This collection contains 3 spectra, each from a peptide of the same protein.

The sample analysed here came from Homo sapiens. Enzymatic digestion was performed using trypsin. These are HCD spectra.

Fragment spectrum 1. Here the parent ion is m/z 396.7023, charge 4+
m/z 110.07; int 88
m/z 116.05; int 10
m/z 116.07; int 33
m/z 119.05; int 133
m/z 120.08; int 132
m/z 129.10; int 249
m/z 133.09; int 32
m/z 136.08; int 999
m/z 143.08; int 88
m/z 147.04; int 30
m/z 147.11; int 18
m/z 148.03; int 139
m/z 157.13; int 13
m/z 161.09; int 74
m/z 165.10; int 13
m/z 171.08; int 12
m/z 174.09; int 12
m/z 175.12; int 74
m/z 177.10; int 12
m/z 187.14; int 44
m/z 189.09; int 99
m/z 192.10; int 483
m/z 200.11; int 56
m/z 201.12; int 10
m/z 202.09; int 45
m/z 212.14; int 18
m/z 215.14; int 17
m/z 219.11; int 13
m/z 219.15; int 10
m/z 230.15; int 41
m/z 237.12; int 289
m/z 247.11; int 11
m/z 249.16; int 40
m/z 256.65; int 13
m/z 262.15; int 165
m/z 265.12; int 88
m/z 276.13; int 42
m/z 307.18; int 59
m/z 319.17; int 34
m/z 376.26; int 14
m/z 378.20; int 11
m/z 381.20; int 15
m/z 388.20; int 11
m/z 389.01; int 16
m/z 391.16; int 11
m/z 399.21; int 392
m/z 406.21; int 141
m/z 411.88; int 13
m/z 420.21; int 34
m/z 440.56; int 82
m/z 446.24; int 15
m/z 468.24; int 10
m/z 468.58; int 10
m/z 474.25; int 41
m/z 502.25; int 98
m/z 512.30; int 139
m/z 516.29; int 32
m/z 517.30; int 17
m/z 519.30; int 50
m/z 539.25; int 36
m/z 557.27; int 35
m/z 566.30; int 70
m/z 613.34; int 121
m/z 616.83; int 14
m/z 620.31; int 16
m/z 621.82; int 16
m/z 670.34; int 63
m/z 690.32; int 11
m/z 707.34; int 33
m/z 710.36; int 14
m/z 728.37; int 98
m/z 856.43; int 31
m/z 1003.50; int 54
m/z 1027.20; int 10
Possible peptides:
#1 YTSTKFQDTLHSR	99%
Marked peaks:
| m/z | ion |
|---|---|
| 110.07 | imm(H) |
| 120.08 | imm(F) |
| 136.08 | imm(Y) |
| 161.09 | internal-TS-CO |
| 171.08 | internal-TS-H2O |
| 175.12 | y1 |
| 187.14 | internal-TL-CO |
| 189.09 | internal-TS |
| 200.11 | y3++ |
| 212.14 | internal-TK-H2O |
| 215.14 | internal-TL |
| 230.15 | internal-TK |
| 237.12 | a2 |
| 247.11 | b2-H2O |
| 256.65 | y4++ |
| 262.15 | y2 |
| 265.12 | b2 |
| 276.13 | internal-FQ |
| 307.18 | y5++ |
| 381.20 | y3-H2O |
| 391.16 | internal-FQD |
| 399.21 | y3 |
| 440.56 | y11+++ |
| 474.25 | y12+++ |
| 502.25 | y8++ |
| 512.30 | y4 |
| 566.30 | y9++ |
| 613.34 | y5 |
| 616.83 | y10++ |
| 710.36 | b6-H2O |
| 728.37 | b6 |
| 1003.50 | y8 |

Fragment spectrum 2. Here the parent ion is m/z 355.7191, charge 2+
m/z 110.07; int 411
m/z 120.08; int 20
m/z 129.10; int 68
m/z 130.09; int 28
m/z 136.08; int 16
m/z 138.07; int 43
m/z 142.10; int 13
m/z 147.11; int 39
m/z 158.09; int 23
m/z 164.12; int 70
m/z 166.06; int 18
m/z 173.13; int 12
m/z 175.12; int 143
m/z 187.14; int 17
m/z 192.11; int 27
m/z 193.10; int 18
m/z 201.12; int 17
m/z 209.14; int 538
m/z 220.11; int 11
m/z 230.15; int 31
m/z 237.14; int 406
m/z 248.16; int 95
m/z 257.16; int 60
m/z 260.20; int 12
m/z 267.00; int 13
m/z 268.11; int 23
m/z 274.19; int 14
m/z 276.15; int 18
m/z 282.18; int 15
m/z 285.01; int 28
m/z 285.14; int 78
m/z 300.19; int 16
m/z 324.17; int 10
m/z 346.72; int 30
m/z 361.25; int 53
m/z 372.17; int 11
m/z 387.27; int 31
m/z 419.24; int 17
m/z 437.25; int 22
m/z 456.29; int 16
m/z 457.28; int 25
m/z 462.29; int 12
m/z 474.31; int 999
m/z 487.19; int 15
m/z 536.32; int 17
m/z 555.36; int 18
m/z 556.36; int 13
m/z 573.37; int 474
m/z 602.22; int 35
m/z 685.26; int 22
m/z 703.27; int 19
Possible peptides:
#1 HVSIVR	99%
Marked peaks:
| m/z | ion |
|---|---|
| 110.07 | imm(H) |
| 158.09 | y1-NH3 |
| 173.13 | internal-SI-CO |
| 175.12 | y1 |
| 201.12 | internal-SI |
| 209.14 | a2 |
| 237.14 | b2 |
| 257.16 | y2-NH3 |
| 274.19 | y2 |
| 282.18 | internal-VSI-H2O |
| 300.19 | internal-VSI |
| 324.17 | b3 |
| 346.72 | parent-H2O++ |
| 387.27 | y3 |
| 419.24 | b4-H2O |
| 437.25 | b4 |
| 456.29 | y4-H2O |
| 457.28 | y4-NH3 |
| 474.31 | y4 |
| 536.32 | b5 |
| 555.36 | y5-H2O |
| 573.37 | y5 |

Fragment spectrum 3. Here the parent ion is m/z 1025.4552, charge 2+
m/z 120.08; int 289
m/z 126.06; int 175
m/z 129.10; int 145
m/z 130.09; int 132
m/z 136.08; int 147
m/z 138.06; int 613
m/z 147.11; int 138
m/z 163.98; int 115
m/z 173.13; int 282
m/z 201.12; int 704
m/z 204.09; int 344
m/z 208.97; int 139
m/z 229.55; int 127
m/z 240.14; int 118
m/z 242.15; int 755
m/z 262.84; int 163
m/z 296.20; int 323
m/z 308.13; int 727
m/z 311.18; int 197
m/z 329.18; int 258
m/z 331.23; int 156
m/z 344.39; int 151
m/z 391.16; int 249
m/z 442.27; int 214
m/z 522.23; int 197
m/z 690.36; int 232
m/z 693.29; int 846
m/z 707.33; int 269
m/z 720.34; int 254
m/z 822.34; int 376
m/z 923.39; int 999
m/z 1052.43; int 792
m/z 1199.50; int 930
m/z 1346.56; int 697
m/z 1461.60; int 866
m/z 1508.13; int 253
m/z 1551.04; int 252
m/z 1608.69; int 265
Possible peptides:
#1 ISLQFDFFETEGN[+0.9840]DVC[+57.0215]K	90%
Marked peaks:
| m/z | ion |
|---|---|
| 120.08 | imm(F) |
| 129.10 | y1-H2O |
| 130.09 | y1-NH3 |
| 147.11 | y1 |
| 173.13 | a2 |
| 201.12 | b2 |
| 242.15 | internal-LQ |
| 296.20 | b3-H2O |
| 311.18 | internal-SLQ-H2O |
| 329.18 | internal-SLQ |
| 391.16 | internal-QFD |
| 442.27 | b4 |
| 693.29 | y6 |
| 822.34 | y7 |
| 923.39 | y8 |
| 1052.43 | y9 |
| 1199.50 | y10 |
| 1346.56 | y11 |
| 1461.60 | y12 |

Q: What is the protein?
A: Bone morphogenetic protein 1 (BMP1, P13497).

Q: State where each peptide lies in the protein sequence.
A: HVSIVR (233-238), ISLQFDFFETEGNDVCK (629-645), YTSTKFQDTLHSR (973-985).

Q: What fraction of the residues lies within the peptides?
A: Covered residues: 36/986 (4%).